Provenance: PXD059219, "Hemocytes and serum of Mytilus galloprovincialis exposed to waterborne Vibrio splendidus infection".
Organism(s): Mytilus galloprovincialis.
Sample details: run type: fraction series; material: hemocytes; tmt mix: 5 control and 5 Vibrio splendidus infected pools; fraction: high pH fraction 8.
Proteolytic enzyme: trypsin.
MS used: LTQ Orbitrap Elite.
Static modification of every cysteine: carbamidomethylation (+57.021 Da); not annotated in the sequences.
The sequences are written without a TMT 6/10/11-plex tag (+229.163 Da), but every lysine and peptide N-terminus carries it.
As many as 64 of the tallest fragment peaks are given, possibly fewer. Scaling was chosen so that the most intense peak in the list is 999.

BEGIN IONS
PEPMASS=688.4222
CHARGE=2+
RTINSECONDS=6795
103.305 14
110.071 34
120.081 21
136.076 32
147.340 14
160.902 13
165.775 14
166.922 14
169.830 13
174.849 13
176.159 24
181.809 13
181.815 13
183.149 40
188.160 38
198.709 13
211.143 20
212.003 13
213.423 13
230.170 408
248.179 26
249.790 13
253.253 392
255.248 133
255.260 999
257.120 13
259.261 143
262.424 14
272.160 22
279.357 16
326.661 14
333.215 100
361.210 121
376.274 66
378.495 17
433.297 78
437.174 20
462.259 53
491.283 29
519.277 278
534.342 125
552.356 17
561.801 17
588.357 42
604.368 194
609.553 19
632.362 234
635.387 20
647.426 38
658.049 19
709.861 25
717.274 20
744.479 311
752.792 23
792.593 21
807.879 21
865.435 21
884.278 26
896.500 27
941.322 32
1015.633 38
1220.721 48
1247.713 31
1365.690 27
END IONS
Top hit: MTGLPITGK [secure, 99%]
Mods: only the fixed ones
Formula: C56[13C]8H112N12[15N]2O16S
Theoretical neutral mass: 1374.8311 Da
Error: -0.9 ppm
Share of listed intensity explained: 44%
Precursor neutral mass: 1374.830 Da
Order taken from the database: none
Peak labels:
| m/z | ion |
|---|---|
| 230.170 | intact tag |
| 272.160 | internal TGL |
| 333.215 | a1 |
| 361.210 | b1 |
| 376.274 | y1 |
| 433.297 | y2 |
| 462.259 | b2 |
| 491.283 | a3 |
| 519.277 | b3 |
| 534.342 | y3 |
| 604.368 | a4 |
| 632.362 | b4 |
| 647.426 | y4 |
| 744.479 | y5 |
| 1015.633 | y8 |